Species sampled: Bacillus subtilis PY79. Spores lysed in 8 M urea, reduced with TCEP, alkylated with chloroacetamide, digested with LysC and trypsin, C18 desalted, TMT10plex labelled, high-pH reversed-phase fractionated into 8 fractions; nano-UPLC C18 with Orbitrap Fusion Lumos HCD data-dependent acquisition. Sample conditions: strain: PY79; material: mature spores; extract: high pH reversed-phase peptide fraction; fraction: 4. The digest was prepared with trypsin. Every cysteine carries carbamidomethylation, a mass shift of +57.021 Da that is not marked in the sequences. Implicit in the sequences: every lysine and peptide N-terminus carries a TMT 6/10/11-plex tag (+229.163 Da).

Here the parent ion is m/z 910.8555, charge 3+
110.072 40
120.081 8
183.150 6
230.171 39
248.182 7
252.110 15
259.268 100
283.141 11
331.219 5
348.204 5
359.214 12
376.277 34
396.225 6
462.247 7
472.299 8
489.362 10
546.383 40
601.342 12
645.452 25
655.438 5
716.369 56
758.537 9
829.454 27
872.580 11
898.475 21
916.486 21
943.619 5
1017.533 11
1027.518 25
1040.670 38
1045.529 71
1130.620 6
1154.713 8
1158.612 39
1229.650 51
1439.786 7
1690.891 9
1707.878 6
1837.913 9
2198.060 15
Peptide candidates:
1. EIEDISELAPLHNPANIVGIK	0.99
Modified residues: only the fixed ones
Elemental formula: C117[13C]8H206N28[15N]2O37
Monoisotopic mass: 2729.5369 Da
Bonds covered: 19 of 20
Protein: Acetate kinase (ackA, P37877)
Organism: Bacillus subtilis
Neutral mass: 2729.545 Da
Explained peaks: 110.072 -> H immonium, 230.171 -> intact tag, 252.110 -> int HN, 283.141 -> int NPA, 331.219 -> a1, 348.204 -> int PLH, 359.214 -> b1, 376.277 -> y1, 396.225 -> int PANI, 462.247 -> int PLHN, 472.299 -> b2, 489.362 -> y2, 546.383 -> y3, 601.342 -> b3, 645.452 -> y4, 716.369 -> b4, 758.537 -> y5, 829.454 -> b5, 872.580 -> y6, 898.475 -> b6-H2O, 916.486 -> b6, 943.619 -> y7, 1017.533 -> a7, 1027.518 -> b7-H2O, 1040.670 -> y8, 1045.529 -> b7, 1130.620 -> a8, 1154.713 -> y9, 1158.612 -> b8, 1229.650 -> b9, 1439.786 -> b11, 1690.891 -> b13